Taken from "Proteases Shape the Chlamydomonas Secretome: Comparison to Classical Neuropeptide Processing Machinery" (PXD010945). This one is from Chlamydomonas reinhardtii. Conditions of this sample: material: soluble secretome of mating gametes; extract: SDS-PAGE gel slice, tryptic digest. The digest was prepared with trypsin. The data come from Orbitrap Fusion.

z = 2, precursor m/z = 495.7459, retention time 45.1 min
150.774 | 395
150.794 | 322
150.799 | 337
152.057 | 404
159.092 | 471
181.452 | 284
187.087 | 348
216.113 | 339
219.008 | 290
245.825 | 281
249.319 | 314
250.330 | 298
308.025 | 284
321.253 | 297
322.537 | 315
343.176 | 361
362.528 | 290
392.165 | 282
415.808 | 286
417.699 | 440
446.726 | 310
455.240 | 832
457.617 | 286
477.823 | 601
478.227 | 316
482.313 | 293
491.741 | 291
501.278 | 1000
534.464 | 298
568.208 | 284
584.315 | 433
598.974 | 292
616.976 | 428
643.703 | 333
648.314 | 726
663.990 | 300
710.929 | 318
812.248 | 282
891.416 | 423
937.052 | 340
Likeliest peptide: VGWM[Oxidation]TGPAR
Confidence in the match: 0.99
Not ruled out: none in contention
Modifications: oxidation on M4
Elemental formula: C43H67N13O12S
Theoretical neutral mass: 989.4753 Da
Error: +2.0 ppm
Matched intensity: 26%
Bonds covered: 4 of 8
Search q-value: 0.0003
Source protein: Aminotransferase class I/classII large domain-containing protein (CHLRE_01g034050v5, A0A2K3E6X1)
Protein positions: 256-264
Precursor neutral mass: 989.477 Da
Fragment ions: {"imm W": 159.092, "b3": 343.176, "y7^2+": 417.699, "y5": 501.278, "y6-CH4SO": 584.315, "y6": 648.314, "y8": 891.416}